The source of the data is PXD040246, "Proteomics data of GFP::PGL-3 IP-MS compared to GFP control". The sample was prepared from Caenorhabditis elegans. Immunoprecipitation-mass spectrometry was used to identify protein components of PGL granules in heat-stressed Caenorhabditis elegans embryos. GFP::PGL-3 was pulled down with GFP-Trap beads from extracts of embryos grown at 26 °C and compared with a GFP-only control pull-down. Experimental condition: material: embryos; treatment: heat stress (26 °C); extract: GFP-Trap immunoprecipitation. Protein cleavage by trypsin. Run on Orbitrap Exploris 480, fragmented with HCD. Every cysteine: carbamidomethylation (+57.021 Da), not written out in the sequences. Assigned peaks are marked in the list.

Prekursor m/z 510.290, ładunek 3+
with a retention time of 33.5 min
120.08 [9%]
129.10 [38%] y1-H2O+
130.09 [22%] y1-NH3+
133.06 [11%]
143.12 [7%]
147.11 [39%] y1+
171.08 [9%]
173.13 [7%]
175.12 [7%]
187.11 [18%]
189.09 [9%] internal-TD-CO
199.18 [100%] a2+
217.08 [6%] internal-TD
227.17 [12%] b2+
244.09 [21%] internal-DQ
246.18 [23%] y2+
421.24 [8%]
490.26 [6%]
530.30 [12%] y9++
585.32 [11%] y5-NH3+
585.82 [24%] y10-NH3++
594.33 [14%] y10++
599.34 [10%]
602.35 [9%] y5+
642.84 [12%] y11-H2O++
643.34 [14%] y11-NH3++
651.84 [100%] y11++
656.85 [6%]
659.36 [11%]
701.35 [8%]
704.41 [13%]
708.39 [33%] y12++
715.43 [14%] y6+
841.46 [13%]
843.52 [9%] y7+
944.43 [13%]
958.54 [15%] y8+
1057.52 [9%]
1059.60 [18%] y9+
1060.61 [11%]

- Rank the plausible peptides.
  LIDQTDKINEIVK, probability 99%